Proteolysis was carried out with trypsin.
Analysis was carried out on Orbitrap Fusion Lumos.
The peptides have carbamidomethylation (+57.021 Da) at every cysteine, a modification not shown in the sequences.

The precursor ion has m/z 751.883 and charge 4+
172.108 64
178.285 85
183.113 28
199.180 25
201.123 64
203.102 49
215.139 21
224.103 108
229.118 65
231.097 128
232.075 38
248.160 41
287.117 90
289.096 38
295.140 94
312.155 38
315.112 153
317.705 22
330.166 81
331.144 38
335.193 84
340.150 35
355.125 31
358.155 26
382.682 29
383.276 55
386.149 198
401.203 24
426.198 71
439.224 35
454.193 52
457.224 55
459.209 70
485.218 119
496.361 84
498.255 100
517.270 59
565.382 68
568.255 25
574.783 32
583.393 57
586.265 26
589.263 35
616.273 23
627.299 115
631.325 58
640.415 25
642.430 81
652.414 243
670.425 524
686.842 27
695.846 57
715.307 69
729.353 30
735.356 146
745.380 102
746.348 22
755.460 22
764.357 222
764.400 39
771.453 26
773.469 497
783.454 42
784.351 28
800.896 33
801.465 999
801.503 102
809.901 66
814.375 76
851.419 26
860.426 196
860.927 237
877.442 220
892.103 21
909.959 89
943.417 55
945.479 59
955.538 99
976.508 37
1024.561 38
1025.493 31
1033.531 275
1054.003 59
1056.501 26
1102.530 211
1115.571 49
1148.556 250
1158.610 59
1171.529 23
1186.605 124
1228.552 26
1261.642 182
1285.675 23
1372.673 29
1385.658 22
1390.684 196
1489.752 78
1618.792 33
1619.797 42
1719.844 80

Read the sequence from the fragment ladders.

A neutral mass of 3003.503 Da follows from the precursor at m/z 751.883 with charge 4+.

The y ions, taken from the C-terminus, build up from water plus a proton (19.018):
y2 248.160: +229.142 = perhaps K + T (order unknown)
y3 335.193: +87.033 = S
y4 498.255: +163.062 = Y
y5 627.299: +129.044 = E
y6 764.357: +137.058 = H
y7 877.442: +113.085 = L/I
y8 976.508: +99.066 = V
y9 1033.531: +57.023 = G
y10 1148.556: +115.025 = D
y11 1261.642: +113.086 = L/I
y12 1390.684: +129.042 = E
y13 1489.752: +99.068 = V
y14 1618.792: +129.040 = E
y15 1719.844: +101.052 = T
Beyond the last y ion, up to the whole peptide (MH+): 1284.67 = a gap that this step does not resolve

b-ion series, N-terminus onward, starting at 1.007 (a proton):
b 383.276: +382.269 = a gap that this step does not resolve
b 496.361: +113.085 = L/I
b 583.393: +87.032 = S
b 670.425: +87.032 = S
b 801.465: +131.040 = M
b 955.538: +154.073 = perhaps G + P (order unknown)
b 1115.571: +160.033 = C(+57.02)
b 1186.605: +71.034 = A
b 1285.675: +99.070 = V

Together the steps give <gap 382.269>LSSM<gap 154.073>CAVTEVELDGVLHEYS<gap 229.142>, with each open stretch written as its mass. Any L could be I.

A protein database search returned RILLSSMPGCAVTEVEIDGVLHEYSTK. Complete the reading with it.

382.269 Da is RIL, whose residues add up to 382.269.
154.073 Da is PG, whose residues add up to 154.074.
229.142 Da is TK, whose residues add up to 229.143.
Total: 3003.505 Da calculated, 3003.503 Da from the precursor.

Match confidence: 0.99
Explained peaks: 248.160: y2 | 335.193: y3 | 498.255: y4 | 627.299: y5 | 764.357: y6 | 382.682: y6^2 | 877.442: y7 | 439.224: y7^2 | 976.508: y8 | 1033.531: y9 | 517.270: y9^2 | 1148.556: y10 | 574.783: y10^2 | 1261.642: y11 | 631.325: y11^2 | 1390.684: y12 | 695.846: y12^2 | 1489.752: y13 | 745.380: y13^2 | 1618.792: y14 | 809.901: y14^2 | 1719.844: y15 | 860.426: y15^2 | 909.959: y16^2 | 945.479: y17^2 | 1025.493: y18^2 | 1054.003: y19^2 | 1102.530: y20^2 | 735.356: y20^3 | 383.276: b3 | 496.361: b4 | 583.393: b5 | 670.425: b6 | 801.465: b7 | 955.538: b9 | 1115.571: b10 | 1186.605: b11 | 1285.675: b12 | 746.348: y6-18 | 1372.673: y12-18 | 686.842: y12-18^2 | 800.896: y14-18^2 | 851.419: y15-18^2 | 565.382: b5-18 | 652.414: b6-18 | 783.454: b7-18 | 642.430: a6 | 773.469: a7 | 1158.610: a11 | 183.113: int LS-18 | 201.123: int LS | 203.102: int TE-28 | 229.118: int EV | 231.097: int TE | 232.075: int CA | 289.096: int GCA | 312.155: int VTE-18 | 315.112: int PGC | 330.166: int VTE | 331.144: int CAV | 386.149: int PGCA | 401.203: int AVTE | 459.209: int TEVE | 485.218: int PGCAV | 586.265: int PGCAVT | 860.927: y15^2 M+1 | 1619.797: y14 M+1